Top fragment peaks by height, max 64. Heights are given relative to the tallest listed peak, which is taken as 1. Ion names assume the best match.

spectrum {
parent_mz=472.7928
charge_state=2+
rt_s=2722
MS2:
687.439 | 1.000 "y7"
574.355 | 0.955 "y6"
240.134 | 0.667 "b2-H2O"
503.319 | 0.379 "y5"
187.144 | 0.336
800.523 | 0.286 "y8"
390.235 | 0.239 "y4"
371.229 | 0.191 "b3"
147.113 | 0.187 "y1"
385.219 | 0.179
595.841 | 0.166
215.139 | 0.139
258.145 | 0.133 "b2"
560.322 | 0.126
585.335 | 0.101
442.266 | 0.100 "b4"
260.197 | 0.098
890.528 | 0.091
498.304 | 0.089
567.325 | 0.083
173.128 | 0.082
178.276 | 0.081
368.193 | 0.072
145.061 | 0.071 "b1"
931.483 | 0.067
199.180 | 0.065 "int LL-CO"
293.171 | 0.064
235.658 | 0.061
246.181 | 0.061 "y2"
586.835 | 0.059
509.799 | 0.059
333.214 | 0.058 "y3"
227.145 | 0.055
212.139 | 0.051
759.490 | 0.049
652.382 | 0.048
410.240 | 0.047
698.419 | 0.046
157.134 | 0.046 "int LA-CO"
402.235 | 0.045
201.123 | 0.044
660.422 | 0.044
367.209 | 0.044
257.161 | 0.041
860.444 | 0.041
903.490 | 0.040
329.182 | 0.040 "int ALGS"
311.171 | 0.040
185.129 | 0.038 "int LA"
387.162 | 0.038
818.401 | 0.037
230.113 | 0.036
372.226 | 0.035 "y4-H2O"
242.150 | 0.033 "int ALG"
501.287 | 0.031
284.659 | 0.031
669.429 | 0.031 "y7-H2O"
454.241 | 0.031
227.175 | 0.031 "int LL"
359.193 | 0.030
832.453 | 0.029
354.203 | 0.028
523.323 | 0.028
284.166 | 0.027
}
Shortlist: {"[Carbamyl]-TLLALGSVK": "probable"}
Mods: carbamylation on the N-terminus | Molecular formula: C42H77N11O13 | Theoretical neutral mass: 943.5702 Da | Matched intensity: 61% | Backbone bonds with an ion: 8 of 8 | Neutral mass: 943.571 Da | Order not fixed by the main ion series: none

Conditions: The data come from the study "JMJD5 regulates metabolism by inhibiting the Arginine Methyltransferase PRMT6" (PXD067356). The study covers Homo sapiens and Mus musculus. PAC digest on HILIC beads (KingFisher) with trypsin; nanoLC on 25 cm Aurora C18 column, 70 min gradient; Orbitrap Fusion Lumos, DIA mode (45 windows). Recorded for this sample: genotype: JMJD5 wild type. The proteins were cleaved with trypsin. Tandem mass spectra were obtained on Orbitrap Fusion Lumos by means of HCD fragmentation.